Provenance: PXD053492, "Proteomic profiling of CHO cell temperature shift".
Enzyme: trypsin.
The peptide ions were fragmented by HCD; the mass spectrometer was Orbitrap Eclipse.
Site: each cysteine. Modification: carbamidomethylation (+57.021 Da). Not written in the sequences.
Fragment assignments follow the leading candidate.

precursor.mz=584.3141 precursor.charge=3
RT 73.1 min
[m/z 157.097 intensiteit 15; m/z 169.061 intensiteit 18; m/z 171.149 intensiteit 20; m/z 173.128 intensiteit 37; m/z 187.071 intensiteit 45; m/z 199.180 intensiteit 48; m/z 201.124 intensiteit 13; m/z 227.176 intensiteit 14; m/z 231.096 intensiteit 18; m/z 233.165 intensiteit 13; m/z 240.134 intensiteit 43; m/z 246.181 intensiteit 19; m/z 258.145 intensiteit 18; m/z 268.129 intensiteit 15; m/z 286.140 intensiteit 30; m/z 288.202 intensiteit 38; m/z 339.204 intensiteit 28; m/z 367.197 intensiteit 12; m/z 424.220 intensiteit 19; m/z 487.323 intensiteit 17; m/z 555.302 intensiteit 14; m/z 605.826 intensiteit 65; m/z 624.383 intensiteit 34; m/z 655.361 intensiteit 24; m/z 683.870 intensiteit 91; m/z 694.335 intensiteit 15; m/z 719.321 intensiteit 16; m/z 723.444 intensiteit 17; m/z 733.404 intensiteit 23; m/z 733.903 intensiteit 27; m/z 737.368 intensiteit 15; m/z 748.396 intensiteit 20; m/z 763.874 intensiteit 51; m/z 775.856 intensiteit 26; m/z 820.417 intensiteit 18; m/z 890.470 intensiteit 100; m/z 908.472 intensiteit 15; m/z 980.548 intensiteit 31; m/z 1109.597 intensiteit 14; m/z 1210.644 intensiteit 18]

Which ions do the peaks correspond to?
m/z 683.870: y12 2+
m/z 605.826: y10 2+
m/z 187.071: b2
m/z 173.128: VT-CO internal
m/z 624.383: y5
m/z 980.548: y8
m/z 286.140: b3
m/z 733.903: y13 2+ iso1
m/z 655.361: y11 2+
m/z 733.404: y13 2+
m/z 246.181: y2
m/z 424.220: b5-H2O
m/z 258.145: a3
m/z 169.061: b2-H2O
m/z 1210.644: y10
m/z 231.096: TE internal
m/z 487.323: y4
m/z 723.444: y6
m/z 268.129: b3-H2O
m/z 157.097: GV internal
m/z 1109.597: y9
m/z 555.302: y9 2+
m/z 201.124: VT internal
m/z 367.197: b4-H2O

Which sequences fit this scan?
EGVVGVTEEQVHQIVK
Certainty: very strong, 99%

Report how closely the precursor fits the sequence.
The calculated m/z equals 584.3160; accordingly, the error equals -3.2 ppm.

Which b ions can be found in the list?
b2 and b3.

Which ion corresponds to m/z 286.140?
m/z: 286.140 | Ion: b3 | Description: the first 3 residues (EGV), charge 1+

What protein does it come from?
Protein unc-84-like B (Sun2, G3I2J5), residues 531 to 546.